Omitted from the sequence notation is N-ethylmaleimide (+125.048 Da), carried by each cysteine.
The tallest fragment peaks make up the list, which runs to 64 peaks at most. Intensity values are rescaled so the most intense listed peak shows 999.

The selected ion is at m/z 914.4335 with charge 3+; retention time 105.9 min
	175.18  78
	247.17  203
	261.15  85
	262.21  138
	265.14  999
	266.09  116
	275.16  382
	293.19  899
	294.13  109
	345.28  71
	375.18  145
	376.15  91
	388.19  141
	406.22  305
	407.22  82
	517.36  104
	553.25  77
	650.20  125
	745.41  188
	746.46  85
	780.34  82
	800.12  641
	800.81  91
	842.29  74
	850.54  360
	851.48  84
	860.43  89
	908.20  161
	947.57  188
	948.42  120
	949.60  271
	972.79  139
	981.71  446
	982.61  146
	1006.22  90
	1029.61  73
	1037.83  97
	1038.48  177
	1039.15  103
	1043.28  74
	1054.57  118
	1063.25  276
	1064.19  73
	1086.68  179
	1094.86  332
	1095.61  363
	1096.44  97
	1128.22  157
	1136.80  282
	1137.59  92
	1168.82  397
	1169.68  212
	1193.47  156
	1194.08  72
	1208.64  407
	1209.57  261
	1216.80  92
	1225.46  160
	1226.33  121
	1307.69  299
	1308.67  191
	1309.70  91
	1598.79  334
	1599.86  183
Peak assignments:
265.14,a2
293.19,b2
800.12,y15^2
981.71,y18^2
1208.64,y11
1168.82,y21^2
275.16,b2-H2O
850.54,y16^2
1598.79,y15
1094.86,y20^2
406.22,b3
1307.69,y12
1209.57,y11 iso1
1308.67,y12 iso1
947.57,y9
745.41,y7
1599.86,y15 iso1
1038.48,y19^2
908.20,y17^2
1225.46,y22^2
388.19,b3-H2O
948.42,y9 iso1
1054.57,b18-H2O^2
517.36,y5
860.43,y8
746.46,y7 iso1
780.34,b6
407.22,b3 iso1
175.18,y1
553.25,b4
345.28,y3
Peptide: [Acetyl]-SYLFNIM[Oxidation]DTPGHVNFSDEVTAGLR
Certainty: favoured, 75%
Competing matches: something unlisted - outside chance, 25%
Measured neutral mass: 2740.279 Da

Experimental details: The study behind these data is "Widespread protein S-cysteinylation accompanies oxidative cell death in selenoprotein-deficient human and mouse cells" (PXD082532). Species in the dataset: Homo sapiens and Mus musculus. Recorded for this sample: extract: in-gel tryptic digest. The proteins underwent trypsin digestion. MS/MS on Orbitrap Fusion Lumos, fragmentation by HCD. The fragment scans are low resolution (about ±0.5 m/z).